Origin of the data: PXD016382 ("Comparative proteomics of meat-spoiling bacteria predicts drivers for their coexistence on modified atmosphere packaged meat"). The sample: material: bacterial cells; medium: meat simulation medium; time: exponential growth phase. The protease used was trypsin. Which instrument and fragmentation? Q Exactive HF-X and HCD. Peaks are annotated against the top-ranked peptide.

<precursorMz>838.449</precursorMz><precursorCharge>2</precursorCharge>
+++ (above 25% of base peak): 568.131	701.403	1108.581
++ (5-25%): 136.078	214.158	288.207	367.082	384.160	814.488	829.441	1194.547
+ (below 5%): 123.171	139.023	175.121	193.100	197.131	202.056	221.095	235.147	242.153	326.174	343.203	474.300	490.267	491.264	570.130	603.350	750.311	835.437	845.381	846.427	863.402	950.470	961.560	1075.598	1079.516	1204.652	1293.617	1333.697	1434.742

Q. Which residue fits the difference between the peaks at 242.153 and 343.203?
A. It works out to 101.050, which fits threonine (T) (residue mass 101.048).

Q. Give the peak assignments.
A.
* 701.403 = y6
* 829.441 = precursor-H2O^2
* 814.488 = y7
* 214.158 = a2
* 845.381 = b7-NH3
* 242.153 = b2
* 1434.742 = y12
* 1075.598 = y9
* 961.560 = y8
* 491.264 = y4
* 1204.652 = y10
* 175.121 = y1
* 1333.697 = y11
* 343.203 = b3
* 326.174 = b3-NH3

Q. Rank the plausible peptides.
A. QLTEENFIPITNTR (0.99)
Another precursor seems to contribute: GYYVDEDTMISDIR (2+), giving b2 221.095, y2 288.207, b3 384.160, y4 490.267, y5 603.350, y8 950.470, y9 1079.516, y10 1194.547, y11 1293.617